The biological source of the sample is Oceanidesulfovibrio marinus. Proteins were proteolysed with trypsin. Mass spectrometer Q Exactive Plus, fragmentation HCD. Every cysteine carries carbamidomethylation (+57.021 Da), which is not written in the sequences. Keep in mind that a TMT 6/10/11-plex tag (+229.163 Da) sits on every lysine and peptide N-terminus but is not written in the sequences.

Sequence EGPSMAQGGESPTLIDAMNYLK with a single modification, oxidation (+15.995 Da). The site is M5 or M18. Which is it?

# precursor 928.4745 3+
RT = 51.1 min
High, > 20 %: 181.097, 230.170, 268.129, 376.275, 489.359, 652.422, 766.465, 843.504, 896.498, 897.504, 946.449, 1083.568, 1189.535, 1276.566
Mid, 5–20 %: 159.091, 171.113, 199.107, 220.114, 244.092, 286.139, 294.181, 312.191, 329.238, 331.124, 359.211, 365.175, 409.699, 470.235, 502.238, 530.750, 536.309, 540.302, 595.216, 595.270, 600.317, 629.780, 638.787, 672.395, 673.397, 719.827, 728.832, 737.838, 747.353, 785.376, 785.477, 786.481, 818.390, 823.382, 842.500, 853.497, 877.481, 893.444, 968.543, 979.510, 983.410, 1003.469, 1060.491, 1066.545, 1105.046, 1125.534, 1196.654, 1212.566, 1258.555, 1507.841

Judged by y5+ at 897.504, y7+ at 1083.568 and b11+ at 1276.566, the fit is to M5 and not to M18. It is on M5, making the peptide EGPSM(ox)AQGGESPTLIDAMNYLK.

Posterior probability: 0.99
What each peak is: 171.113 [int PT-CO] | 181.097 [int PT-H2O] | 199.107 [int PT] | 230.170 [tag ion] | 244.092 [int GGE] | 268.129 [int SPT-H2O] | 286.139 [int SPT] | 294.181 [int PTL-H2O] | 312.191 [int PTL] | 331.124 [int GGES] | 359.211 [b1+] | 376.275 [y1+] | 489.359 [y2+] | 540.302 [int PTLID] | 600.317 [b4+] | 652.422 [y3+] | 747.353 [b5+] | 766.465 [y4+] | 818.390 [b6+] | 897.504 [y5+] | 946.449 [b7+] | 968.543 [y6+] | 1003.469 [b8+] | 1060.491 [b9+] | 1066.545 [y7-NH3+] | 1083.568 [y7+] | 1125.534 [b10-CH4SO+] | 1189.535 [b10+] | 1196.654 [y8+] | 1212.566 [b11-CH4SO+] | 1258.555 [b11-H2O+] | 1276.566 [b11+] | 1507.841 [y11+]